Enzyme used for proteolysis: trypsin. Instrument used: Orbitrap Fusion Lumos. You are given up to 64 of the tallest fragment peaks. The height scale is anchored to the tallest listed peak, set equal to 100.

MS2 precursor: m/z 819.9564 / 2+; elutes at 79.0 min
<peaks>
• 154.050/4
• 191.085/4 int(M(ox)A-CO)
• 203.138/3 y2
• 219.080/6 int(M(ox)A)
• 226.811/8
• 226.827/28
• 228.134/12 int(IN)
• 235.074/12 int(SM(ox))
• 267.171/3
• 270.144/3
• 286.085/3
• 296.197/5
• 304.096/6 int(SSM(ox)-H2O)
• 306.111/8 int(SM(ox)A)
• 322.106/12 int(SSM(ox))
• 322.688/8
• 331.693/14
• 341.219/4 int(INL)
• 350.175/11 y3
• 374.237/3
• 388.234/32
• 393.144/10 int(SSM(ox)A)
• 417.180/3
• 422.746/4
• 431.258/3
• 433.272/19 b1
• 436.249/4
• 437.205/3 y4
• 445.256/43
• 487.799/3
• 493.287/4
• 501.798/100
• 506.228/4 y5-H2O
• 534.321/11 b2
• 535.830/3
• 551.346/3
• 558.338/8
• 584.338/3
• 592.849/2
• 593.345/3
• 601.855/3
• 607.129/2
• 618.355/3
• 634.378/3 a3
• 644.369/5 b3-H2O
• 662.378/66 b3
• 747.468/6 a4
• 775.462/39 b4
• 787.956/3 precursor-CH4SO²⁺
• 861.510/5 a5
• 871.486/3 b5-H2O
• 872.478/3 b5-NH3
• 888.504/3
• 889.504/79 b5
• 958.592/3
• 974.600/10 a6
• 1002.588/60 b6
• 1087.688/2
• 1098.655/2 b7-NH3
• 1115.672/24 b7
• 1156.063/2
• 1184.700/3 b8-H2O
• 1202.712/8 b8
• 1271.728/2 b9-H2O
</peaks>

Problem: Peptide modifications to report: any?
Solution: Yes, namely a TMTpro tag on the N-terminus and oxidation on M10.

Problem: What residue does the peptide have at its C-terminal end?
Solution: That is leucine or isoleucine (L/I).

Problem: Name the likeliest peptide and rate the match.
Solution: (tmtpro)-QTQINLLSSM(ox)AI
ID confidence: 0.90
Next best: (tmtpro)-QTQINLLSSM(ox)AL - 0.10
Mass alone cannot separate the I and L versions.

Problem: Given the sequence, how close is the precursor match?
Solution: The calculated m/z equals 819.9564; accordingly, the error equals 0.0 ppm.

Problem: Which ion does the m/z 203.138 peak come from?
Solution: It is y2 at m/z 203.138: the last 2 residues (AI), charge 1+.

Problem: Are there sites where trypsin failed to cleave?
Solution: No, none.

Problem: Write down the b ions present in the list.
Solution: b1, b2, b3, b4, b5, b6, b7 and b8.